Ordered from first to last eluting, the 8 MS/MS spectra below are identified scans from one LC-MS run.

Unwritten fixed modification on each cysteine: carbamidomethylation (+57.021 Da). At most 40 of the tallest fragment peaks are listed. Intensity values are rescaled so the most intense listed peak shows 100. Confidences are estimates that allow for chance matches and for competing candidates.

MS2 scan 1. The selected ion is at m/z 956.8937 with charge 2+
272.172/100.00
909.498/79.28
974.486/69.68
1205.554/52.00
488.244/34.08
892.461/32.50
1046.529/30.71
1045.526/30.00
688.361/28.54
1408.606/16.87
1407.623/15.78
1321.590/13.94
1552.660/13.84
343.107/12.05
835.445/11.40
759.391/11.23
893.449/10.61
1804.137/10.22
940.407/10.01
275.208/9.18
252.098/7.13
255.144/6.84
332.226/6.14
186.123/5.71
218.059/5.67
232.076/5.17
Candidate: EACGSSDCAGGTATVSEPR via the M+1 peak, probability 90%
Share of listed intensity explained: 64%
Peak assignments: 272.172 (y2) | 974.486 (y10) | 1205.554 (y12) | 488.244 (y4) | 1046.529 (y11 iso1) | 1045.526 (y11) | 688.361 (y6) | 1407.623 (y14) | 343.107 (b3-H2O) | 759.391 (y7) | 255.144 (y2-NH3) | 218.059 (internal CG) | 232.076 (internal AC)

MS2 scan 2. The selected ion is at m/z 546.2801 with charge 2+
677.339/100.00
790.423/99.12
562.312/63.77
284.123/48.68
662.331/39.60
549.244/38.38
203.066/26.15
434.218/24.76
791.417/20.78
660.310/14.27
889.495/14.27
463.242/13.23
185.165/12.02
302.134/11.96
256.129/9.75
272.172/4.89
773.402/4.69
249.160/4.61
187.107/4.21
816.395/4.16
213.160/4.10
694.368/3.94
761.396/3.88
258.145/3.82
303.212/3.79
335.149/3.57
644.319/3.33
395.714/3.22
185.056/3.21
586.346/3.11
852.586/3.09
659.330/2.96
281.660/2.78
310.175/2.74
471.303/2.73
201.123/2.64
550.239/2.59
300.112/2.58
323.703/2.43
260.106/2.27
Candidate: DSVLDVCRK, probability 99%
Share of listed intensity explained: 70%
Peak assignments: 677.339 (y5) | 790.423 (y6) | 562.312 (y4) | 284.123 (b3-H2O) | 203.066 (b2) | 660.310 (y5-NH3) | 889.495 (y7) | 463.242 (y3) | 185.165 (internal VL-CO) | 302.134 (b3) | 773.402 (y6-NH3) | 187.107 (internal SV) | 213.160 (internal VL) | 303.212 (y2) | 395.714 (y6^2) | 185.056 (b2-H2O) | 659.330 (y5-H2O) | 281.660 (y4^2) | 260.106 (internal VC)

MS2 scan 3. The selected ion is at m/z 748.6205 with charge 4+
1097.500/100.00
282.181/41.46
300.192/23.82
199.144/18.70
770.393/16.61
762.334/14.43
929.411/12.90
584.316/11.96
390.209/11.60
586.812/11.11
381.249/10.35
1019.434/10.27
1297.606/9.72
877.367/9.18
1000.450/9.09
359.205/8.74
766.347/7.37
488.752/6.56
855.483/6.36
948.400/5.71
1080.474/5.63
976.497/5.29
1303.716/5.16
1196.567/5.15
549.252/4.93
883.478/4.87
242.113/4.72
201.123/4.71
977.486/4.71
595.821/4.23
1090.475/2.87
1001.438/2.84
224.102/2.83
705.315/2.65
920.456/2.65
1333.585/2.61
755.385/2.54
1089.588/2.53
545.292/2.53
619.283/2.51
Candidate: HADRLSPAGAITLPSGIN[Deamidated]GAAAADGGSSDSPR via the M+1 peak, probability 85%
Share of listed intensity explained: 25%
Peak assignments: 762.334 (y8) | 586.812 (b12-H2O^2) | 1019.434 (y11) | 877.367 (y9) | 359.205 (y3) | 488.752 (b10^2) | 948.400 (y10) | 976.497 (b10) | 1303.716 (b13) | 242.113 (internal PSG) | 595.821 (b12^2) | 1090.475 (y12) | 1001.438 (y11-H2O) | 224.102 (internal PSG-H2O) | 705.315 (y7) | 1333.585 (y15) | 1089.588 (b11) | 545.292 (b11^2)

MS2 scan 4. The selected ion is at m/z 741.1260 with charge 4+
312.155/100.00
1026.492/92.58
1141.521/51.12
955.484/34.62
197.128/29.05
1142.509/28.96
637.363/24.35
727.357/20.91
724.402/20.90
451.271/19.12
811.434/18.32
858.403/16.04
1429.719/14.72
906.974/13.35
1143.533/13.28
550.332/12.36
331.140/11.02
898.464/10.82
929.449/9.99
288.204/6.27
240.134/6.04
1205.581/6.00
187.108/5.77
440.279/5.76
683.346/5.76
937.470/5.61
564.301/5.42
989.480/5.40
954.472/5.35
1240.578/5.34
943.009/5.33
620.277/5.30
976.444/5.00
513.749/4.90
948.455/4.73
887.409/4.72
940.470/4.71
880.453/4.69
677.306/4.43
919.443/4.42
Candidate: GDGFSRPTSATAGLGRPMFVGSSSSVYLR via the M+1 peak, probability 90%
Share of listed intensity explained: 33%
Peak assignments: 955.484 (y9) | 637.363 (y5) | 724.402 (y6) | 451.271 (y3) | 811.434 (y7) | 1429.719 (y13) | 906.974 (y17^2) | 550.332 (y4) | 898.464 (y8) | 929.449 (b28^3) | 288.204 (y2) | 937.470 (y9-H2O) | 620.277 (b6) | 976.444 (b10) | 948.455 (a10) | 887.409 (b9-H2O) | 880.453 (y8-H2O)

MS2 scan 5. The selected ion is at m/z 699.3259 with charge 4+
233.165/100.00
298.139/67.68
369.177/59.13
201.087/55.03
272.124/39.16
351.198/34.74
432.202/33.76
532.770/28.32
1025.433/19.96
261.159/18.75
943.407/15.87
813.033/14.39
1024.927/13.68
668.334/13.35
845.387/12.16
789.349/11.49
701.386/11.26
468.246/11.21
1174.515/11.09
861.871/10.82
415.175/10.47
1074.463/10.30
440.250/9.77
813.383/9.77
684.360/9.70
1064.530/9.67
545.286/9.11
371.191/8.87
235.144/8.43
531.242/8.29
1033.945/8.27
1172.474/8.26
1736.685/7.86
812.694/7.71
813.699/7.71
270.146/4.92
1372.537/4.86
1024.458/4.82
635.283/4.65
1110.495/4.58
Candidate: FLPAEAVYYCEDRDSFELRPCR via the M+1 peak, probability 90%
Share of listed intensity explained: 83%
Peak assignments: 233.165 (a2) | 298.139 (internal PAE) | 369.177 (internal PAEA) | 201.087 (internal AE) | 272.124 (internal AEA) | 351.198 (y5^2) | 432.202 (y3) | 532.770 (y8^2) | 1025.433 (y15-NH3^2 iso1) | 261.159 (b2) | 943.407 (y14-NH3^2) | 813.033 (y19^3 iso1) | 1024.927 (y15-NH3^2) | 668.334 (y10^2) | 701.386 (y5) | 468.246 (internal PAEAV) | 1174.515 (y18-NH3^2) | 861.871 (y13-NH3^2) | 415.175 (y3-NH3) | 1074.463 (y16-NH3^2) | 684.360 (y5-NH3) | 1064.530 (y8) | 371.191 (internal AEAV) | 812.694 (y19^3)

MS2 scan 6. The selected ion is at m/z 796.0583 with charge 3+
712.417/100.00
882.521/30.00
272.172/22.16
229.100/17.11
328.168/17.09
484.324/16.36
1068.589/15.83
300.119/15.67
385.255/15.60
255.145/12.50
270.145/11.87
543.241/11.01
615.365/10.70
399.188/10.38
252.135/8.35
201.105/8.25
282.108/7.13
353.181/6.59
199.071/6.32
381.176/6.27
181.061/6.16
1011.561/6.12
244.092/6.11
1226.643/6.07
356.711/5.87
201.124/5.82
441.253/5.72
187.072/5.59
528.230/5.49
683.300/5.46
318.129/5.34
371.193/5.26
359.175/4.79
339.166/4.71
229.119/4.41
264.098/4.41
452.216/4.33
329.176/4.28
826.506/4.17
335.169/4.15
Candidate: ESTVEAPATSADGTGEGLPMVLPR via the M+1 peak, probability 90%
Share of listed intensity explained: 85%
Peak assignments: 712.417 (y6) | 882.521 (y8) | 272.172 (y2) | 229.100 (internal PM) | 328.168 (internal PMV) | 484.324 (y4) | 1068.589 (y10) | 300.119 (b3-H2O) | 385.255 (y3) | 255.145 (y2-NH3) | 270.145 (internal PAT) | 543.241 (internal PATSAD) | 615.365 (y5) | 399.188 (b4-H2O) | 252.135 (internal PAT-H2O) | 201.105 (internal PM-CO) | 199.071 (b2-H2O) | 1011.561 (y9) | 244.092 (internal ADG) | 1226.643 (y12) | 356.711 (y6^2) | 201.124 (internal TV) | 441.253 (internal LPMV) | 187.072 (internal AD) | 528.230 (b5-H2O) | 318.129 (b3) | 229.119 (internal VE)

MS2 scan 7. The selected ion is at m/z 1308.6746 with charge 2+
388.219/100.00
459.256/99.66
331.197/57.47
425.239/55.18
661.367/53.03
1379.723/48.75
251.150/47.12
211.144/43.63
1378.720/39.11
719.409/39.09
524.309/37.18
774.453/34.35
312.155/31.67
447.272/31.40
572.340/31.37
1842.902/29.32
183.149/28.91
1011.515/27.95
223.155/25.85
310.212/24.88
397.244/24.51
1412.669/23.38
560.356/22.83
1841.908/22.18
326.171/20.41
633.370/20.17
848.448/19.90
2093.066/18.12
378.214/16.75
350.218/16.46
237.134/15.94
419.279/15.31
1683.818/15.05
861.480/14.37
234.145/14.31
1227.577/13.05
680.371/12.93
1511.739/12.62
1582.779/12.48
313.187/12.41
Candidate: VDPLVHLSATAVNATDYEFIAGPSK via the M+1 peak, probability 99%
Share of listed intensity explained: 82%
Peak assignments: 388.219 (y4) | 459.256 (y5) | 331.197 (y3) | 425.239 (b4) | 661.367 (b6) | 251.150 (internal HL) | 211.144 (internal PL) | 719.409 (y7) | 524.309 (b5) | 774.453 (b7) | 312.155 (b3) | 447.272 (internal PLVH) | 572.340 (y6) | 183.149 (internal PL-CO) | 1011.515 (y9) | 223.155 (internal HL-CO) | 310.212 (internal PLV) | 397.244 (a4) | 1412.669 (y13) | 560.356 (internal PLVHL) | 326.171 (internal DPL) | 633.370 (a6) | 848.448 (y8) | 350.218 (internal LVH) | 237.134 (internal VH) | 1683.818 (y16) | 861.480 (b8) | 234.145 (y2) | 1511.739 (y14) | 1582.779 (y15) | 313.187 (y3-H2O)

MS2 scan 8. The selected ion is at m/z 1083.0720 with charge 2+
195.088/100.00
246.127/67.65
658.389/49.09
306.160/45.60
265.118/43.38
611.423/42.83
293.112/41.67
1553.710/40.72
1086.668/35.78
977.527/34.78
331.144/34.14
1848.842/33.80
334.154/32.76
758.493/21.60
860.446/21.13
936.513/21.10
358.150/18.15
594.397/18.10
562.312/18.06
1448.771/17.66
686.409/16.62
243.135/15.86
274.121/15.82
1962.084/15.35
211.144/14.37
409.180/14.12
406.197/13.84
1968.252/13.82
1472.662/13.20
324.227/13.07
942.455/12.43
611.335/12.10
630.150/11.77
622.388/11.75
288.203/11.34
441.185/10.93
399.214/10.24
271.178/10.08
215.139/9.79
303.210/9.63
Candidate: YELEEEERNTLFPLILR via the M+1 peak, probability 90%
Share of listed intensity explained: 33%
Peak assignments: 265.118 (a2) | 611.423 (y5) | 293.112 (b2) | 1553.710 (b12) | 1086.668 (y9) | 758.493 (y6) | 936.513 (y15^2) | 594.397 (y5-NH3) | 686.409 (y11^2) | 406.197 (b3) | 324.227 (internal PLI) | 288.203 (y2) | 271.178 (y2-NH3)

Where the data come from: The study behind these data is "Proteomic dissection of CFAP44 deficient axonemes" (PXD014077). Sample species: Leishmania mexicana MHOM/GT/2001/U1103. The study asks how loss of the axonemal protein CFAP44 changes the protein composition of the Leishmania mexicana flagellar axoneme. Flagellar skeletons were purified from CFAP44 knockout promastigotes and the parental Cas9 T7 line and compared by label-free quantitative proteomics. Sample details: strain: MHOM/GT/2001/U1103 Cas9 T7; material: flagellar skeletons (axonemes) of promastigotes; genotype: parental (Cas9 T7); extract: detergent- and salt-insoluble flagellar skeleton fraction. Proteolysis: trypsin. Fragment spectra were generated by HCD and measured on Q Exactive.